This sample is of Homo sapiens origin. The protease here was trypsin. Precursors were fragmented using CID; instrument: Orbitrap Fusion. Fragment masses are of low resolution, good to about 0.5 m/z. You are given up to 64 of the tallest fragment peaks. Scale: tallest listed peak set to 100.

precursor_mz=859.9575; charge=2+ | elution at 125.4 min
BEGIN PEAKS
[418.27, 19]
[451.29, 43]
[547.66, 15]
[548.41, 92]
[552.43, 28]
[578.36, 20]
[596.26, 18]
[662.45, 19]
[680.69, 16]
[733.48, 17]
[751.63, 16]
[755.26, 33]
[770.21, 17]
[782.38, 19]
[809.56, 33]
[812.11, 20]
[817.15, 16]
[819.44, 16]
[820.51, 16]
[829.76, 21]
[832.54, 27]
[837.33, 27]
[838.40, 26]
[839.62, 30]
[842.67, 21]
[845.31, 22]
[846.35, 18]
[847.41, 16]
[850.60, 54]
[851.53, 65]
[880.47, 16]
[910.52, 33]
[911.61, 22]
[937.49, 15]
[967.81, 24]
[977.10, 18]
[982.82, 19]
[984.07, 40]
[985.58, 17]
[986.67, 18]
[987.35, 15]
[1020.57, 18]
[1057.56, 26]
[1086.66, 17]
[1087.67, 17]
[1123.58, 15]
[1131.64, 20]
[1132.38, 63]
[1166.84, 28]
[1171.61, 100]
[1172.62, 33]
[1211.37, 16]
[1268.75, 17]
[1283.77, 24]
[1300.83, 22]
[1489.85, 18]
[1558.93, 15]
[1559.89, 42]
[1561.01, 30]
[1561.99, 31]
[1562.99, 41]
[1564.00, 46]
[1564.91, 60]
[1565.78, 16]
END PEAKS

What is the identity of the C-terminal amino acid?
K, that is, lysine.

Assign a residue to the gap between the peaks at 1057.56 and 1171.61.
For a gap of 114.05, the match is asparagine (N), with residue mass 114.04.

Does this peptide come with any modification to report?
Yes. Modification list: a TMTpro tag on the N-terminus, carbamidomethylation on C2 and a TMTpro tag on K8.

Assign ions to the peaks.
[(451.29, "y(1) +K(tmtpro)"), (548.41, "y(2) +P"), (662.45, "y(3) +N"), (809.56, "y(4) +F"), (937.49, "y(5) +Q"), (1123.58, "y(6) +W"), (1283.77, "y(7) +C(cam)"), (596.26, "b(2) +(tmtpro)-MC(cam)"), (782.38, "b(3) +W"), (910.52, "b(4) +Q"), (1057.56, "b(5) +F"), (1171.61, "b(6) +N"), (1268.75, "b(7) +P"), (578.36, "b(2)-H2O"), (911.61, "b(4) isotope"), (1172.62, "b(6) isotope")]

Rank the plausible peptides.
(tmtpro)-MC(cam)WQFNPK(tmtpro), 99%

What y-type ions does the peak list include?
y1, y2, y3, y4, y5, y6 and y7.

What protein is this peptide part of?
Insulin receptor (INSR, P06213), residues 1271 to 1278.